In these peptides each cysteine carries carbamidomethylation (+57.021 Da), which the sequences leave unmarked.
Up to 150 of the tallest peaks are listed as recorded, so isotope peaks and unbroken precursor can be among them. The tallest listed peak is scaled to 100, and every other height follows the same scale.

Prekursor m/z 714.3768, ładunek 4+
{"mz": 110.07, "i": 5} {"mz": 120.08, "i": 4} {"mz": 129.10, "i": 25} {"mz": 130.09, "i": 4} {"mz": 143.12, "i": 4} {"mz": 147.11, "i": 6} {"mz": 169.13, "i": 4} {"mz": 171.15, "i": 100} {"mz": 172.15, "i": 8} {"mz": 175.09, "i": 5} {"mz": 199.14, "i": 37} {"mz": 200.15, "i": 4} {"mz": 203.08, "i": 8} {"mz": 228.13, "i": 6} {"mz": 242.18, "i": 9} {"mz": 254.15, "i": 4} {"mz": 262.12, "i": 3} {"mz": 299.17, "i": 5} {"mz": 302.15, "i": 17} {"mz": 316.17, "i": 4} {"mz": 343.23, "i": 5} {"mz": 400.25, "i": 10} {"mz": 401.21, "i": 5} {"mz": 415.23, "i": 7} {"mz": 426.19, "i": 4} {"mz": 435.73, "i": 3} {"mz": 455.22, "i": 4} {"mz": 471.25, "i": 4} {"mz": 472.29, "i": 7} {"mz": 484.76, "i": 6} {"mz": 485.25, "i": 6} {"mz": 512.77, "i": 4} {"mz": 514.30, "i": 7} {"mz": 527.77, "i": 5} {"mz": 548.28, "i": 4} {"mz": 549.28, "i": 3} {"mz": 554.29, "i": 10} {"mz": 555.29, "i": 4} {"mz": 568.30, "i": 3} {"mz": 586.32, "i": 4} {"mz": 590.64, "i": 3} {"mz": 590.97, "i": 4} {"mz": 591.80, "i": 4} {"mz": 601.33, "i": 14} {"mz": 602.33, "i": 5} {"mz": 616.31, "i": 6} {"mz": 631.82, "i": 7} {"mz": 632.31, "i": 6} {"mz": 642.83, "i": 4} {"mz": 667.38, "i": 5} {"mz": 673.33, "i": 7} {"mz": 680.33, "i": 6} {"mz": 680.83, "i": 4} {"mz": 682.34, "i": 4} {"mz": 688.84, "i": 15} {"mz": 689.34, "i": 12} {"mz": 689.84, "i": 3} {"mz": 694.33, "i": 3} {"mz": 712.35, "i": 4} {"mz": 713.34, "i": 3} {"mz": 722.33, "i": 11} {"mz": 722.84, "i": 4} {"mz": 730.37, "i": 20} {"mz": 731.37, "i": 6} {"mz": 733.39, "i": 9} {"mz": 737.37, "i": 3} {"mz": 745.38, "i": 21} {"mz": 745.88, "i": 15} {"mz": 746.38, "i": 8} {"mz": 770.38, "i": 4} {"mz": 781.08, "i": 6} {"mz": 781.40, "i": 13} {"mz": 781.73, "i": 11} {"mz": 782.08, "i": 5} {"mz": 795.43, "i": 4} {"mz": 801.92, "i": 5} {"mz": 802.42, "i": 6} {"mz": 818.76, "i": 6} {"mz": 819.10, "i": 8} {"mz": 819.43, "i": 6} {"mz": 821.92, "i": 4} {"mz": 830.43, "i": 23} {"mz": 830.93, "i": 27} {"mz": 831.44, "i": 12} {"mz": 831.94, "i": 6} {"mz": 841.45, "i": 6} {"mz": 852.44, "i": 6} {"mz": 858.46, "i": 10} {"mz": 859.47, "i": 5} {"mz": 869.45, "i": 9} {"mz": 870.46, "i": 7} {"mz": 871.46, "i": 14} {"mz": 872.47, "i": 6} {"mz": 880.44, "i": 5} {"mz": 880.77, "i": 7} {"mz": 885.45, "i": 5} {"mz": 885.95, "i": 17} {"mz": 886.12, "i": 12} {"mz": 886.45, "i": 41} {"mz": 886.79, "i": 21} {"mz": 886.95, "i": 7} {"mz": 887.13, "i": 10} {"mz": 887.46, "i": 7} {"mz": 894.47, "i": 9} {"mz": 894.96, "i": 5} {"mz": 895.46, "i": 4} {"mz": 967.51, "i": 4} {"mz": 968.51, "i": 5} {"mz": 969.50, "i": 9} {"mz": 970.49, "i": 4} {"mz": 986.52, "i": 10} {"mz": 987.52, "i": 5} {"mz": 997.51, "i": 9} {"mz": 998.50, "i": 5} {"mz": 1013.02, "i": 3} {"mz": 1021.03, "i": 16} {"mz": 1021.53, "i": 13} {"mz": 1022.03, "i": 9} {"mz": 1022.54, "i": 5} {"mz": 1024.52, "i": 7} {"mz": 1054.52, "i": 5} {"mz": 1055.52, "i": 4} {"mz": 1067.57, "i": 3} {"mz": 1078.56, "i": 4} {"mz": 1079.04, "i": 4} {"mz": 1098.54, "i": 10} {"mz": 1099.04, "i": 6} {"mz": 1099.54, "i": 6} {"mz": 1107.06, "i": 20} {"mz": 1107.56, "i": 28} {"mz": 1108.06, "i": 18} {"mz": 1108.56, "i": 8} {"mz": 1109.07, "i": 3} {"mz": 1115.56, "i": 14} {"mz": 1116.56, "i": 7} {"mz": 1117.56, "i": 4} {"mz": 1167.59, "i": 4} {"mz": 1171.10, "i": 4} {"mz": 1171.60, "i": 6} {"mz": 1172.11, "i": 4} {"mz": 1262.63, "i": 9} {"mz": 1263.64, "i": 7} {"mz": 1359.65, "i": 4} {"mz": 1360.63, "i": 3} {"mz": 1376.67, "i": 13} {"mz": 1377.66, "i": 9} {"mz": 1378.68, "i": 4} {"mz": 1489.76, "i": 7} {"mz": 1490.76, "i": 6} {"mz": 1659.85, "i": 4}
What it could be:
* (ac)-VCVLKGDGPVQGIINFEQKESNGPVK - confident, 99%
Elemental formula: C125H204N34O40S; Theoretical neutral mass: 2853.4695 Da; Matched intensity: 52%; Protein match: Superoxide dismutase [Cu-Zn] (SOD1, P00441); Residues: 6-31; Species: Homo sapiens; Precursor neutral mass: 2853.478 Da
Peak assignments:
m/z 147.11: y1
m/z 343.23: y3
m/z 400.25: y4
m/z 514.30: y5
m/z 601.33: y6
m/z 730.37: y7
m/z 858.46: y8
m/z 986.52: y9
m/z 1115.56: y10
m/z 1262.63: y11
m/z 631.82: y11^2
m/z 1376.67: y12
m/z 688.84: y12^2
m/z 1489.76: y13
m/z 745.38: y13^2
m/z 801.92: y14^2
m/z 1659.85: y15
m/z 830.43: y15^2
m/z 894.47: y16^2
m/z 1021.03: y19^2
m/z 1078.56: y20^2
m/z 1107.06: y21^2
m/z 818.76: y23^3
m/z 1171.10: b21^2
m/z 781.08: b21^3
m/z 129.10: y1-18
m/z 130.09: y1-17
m/z 712.35: y7-18
m/z 841.45: y8-17
m/z 968.51: y9-18
m/z 969.50: y9-17
m/z 484.76: y9-18^2
m/z 485.25: y9-17^2
m/z 1098.54: y10-17
m/z 549.28: y10-18^2
m/z 1359.65: y12-17
m/z 680.33: y12-17^2
m/z 821.92: y15-17^2
m/z 885.45: y16-18^2
m/z 885.95: y16-17^2
m/z 682.34: b6-17
m/z 1054.52: b19-17^2
m/z 254.15: int(GPV)
m/z 299.17: int(QGI)
m/z 120.08: immonium F
m/z 602.33: y6+i
m/z 632.31: y11^2+i
m/z 680.83: y12-17^2+i
m/z 689.34: y12^2+i
m/z 689.84: y12^2+2i
m/z 731.37: y7+i
m/z 745.88: y13^2+i
m/z 746.38: y13^2+2i
m/z 802.42: y14^2+i
m/z 819.10: y23^3+i
m/z 819.43: y23^3+2i
m/z 830.93: y15^2+i
m/z 831.44: y15^2+2i
m/z 831.94: y15^2+3i
m/z 859.47: y8+i
m/z 970.49: y9-17+i
m/z 987.52: y9+i
m/z 1021.53: y19^2+i
m/z 1022.03: y19^2+2i
m/z 1022.54: y19^2+3i
m/z 1099.54: y10-17+i
m/z 1107.56: y21^2+i
m/z 1108.06: y21^2+2i
m/z 1108.56: y21^2+3i
m/z 1116.56: y10+i
m/z 1117.56: y10+2i
m/z 1171.60: b21^2+i
m/z 1172.11: b21^2+2i
m/z 1263.64: y11+i
m/z 1377.66: y12+i
m/z 1490.76: y13+i

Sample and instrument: The material is from Homo sapiens. Fragmented using HCD.